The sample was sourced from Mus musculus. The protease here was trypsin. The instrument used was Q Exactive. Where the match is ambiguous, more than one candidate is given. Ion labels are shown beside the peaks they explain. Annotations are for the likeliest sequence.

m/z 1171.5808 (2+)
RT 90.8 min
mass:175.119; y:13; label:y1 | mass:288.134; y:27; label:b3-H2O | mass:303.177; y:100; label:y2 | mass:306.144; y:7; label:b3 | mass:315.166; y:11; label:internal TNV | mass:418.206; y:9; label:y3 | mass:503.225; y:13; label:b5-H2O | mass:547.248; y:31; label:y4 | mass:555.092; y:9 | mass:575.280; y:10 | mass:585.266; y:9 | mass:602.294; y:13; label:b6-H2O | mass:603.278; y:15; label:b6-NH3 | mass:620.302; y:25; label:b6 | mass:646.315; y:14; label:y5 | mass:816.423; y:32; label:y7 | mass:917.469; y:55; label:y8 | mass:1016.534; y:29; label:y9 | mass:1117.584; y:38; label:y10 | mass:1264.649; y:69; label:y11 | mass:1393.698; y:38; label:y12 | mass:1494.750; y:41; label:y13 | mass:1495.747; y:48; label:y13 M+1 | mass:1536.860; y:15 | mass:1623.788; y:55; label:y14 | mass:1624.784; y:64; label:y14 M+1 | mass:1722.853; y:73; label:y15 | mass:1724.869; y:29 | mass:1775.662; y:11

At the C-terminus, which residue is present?
It is arginine (R).

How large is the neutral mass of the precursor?
2341.147 Da. Working: subtract the proton mass 1.00728 from the m/z, then multiply by 2.

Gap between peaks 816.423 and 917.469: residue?
The gap is 101.046, which matches threonine (T), residue mass 101.048.

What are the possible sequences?
ASFTNVVETEFTVTGLVEDQR, high